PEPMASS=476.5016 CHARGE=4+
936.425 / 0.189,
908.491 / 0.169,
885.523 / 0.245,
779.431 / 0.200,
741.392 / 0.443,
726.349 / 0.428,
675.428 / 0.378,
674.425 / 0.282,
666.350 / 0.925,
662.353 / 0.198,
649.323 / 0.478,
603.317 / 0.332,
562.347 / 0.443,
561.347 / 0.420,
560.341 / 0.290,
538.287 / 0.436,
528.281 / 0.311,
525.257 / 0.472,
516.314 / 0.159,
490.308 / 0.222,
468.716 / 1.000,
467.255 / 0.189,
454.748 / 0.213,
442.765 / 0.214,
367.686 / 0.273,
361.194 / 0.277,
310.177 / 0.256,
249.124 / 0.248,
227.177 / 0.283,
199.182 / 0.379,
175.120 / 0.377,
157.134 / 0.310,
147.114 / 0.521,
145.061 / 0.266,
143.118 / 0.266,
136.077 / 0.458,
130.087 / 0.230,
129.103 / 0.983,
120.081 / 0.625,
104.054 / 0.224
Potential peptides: {"LREEVNLLSDMGGKGER": "90%"}
Chemical formula: C78H135N25O28S
Calculated monoisotopic mass: 1901.9629 Da
Mass error: +7.5 ppm
Intensity explained: 23%
Bond coverage: 6 of 16
Measured neutral mass: 1901.977 Da
Peak labels:
936.425 / 0.189 "y9",
908.491 / 0.169 "n/a",
885.523 / 0.245 "n/a",
779.431 / 0.200 "n/a",
741.392 / 0.443 "b6",
726.349 / 0.428 "n/a",
675.428 / 0.378 "n/a",
674.425 / 0.282 "n/a",
666.350 / 0.925 "n/a",
662.353 / 0.198 "n/a",
649.323 / 0.478 "n/a",
603.317 / 0.332 "n/a",
562.347 / 0.443 "n/a",
561.347 / 0.420 "n/a",
560.341 / 0.290 "n/a",
538.287 / 0.436 "n/a",
528.281 / 0.311 "b4",
525.257 / 0.472 "y10(2+)",
516.314 / 0.159 "n/a",
490.308 / 0.222 "n/a",
468.716 / 1.000 "y9(2+)",
467.255 / 0.189 "n/a",
454.748 / 0.213 "n/a",
442.765 / 0.214 "n/a",
367.686 / 0.273 "y7(2+)",
361.194 / 0.277 "n/a",
310.177 / 0.256 "n/a",
249.124 / 0.248 "n/a",
227.177 / 0.283 "n/a",
199.182 / 0.379 "n/a",
175.120 / 0.377 "y1",
157.134 / 0.310 "n/a",
147.114 / 0.521 "n/a",
145.061 / 0.266 "n/a",
143.118 / 0.266 "n/a",
136.077 / 0.458 "n/a",
130.087 / 0.230 "n/a",
129.103 / 0.983 "n/a",
120.081 / 0.625 "n/a",
104.054 / 0.224 "imm. M"

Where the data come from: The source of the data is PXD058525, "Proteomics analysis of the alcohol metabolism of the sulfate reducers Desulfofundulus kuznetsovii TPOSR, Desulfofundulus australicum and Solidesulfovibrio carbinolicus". The sample was digested using trypsin. Instrument: Orbitrap Exploris 480; fragmentation: HCD.